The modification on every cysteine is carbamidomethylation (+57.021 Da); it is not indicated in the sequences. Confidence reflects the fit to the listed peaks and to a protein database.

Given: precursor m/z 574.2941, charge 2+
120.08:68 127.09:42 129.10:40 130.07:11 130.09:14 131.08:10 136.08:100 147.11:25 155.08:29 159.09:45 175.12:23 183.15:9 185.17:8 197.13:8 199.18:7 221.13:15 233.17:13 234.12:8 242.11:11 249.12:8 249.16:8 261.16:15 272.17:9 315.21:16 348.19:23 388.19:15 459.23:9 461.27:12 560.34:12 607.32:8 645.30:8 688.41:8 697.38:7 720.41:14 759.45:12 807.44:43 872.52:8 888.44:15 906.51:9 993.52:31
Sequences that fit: {"GPWSLRPSFT": "90%"}
PTMs: none
Error: -7.4 ppm
Share of listed intensity explained: 38%
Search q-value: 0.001
Taxon: Bombyx mori
Cleavage: one end was not made by the enzyme
Order taken from the database: G1-P2, P7-T10
Interpreted peaks:
120.08	immonium F
159.09	immonium W
807.44	y7
127.09	a2
993.52	y8
155.08	b2
720.41	y6
249.12	y2-H2O
607.32	y5
697.38	b6

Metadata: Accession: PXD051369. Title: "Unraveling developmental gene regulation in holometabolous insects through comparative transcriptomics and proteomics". Derived from Bombyx mori. Recorded for this sample: material: whole animal; time: pupa, day 3 post-pupation; stage: pupa. Protease for the digest: trypsin. Peptides were fragmented with HCD and the spectra were recorded on Orbitrap Exploris 480.